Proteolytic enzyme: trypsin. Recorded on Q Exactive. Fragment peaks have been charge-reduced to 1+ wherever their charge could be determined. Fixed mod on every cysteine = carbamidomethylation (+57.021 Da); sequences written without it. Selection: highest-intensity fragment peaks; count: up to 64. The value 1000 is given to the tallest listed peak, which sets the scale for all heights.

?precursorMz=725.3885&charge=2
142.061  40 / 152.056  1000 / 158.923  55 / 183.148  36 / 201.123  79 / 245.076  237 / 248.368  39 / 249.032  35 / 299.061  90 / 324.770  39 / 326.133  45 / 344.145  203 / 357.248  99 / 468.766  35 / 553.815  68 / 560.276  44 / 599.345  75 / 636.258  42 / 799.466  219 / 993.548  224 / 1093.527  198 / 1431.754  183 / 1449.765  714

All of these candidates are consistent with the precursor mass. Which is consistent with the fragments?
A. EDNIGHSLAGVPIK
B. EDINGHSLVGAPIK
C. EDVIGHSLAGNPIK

Answer: C
Ion matches (b and y): 3 for A, 3 for B and 9 for C.

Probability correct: 0.99
Fragment assignments: y(3) at 357.248; y(6) at 599.345; y(8) at 799.466; y(9)^2+ at 468.766; y(10) at 993.548; y(11)^2+ at 553.815; b(2) at 245.076; b(3) at 344.145; b(11) at 1093.527; b(3)-18 at 326.133; precursor at 1449.765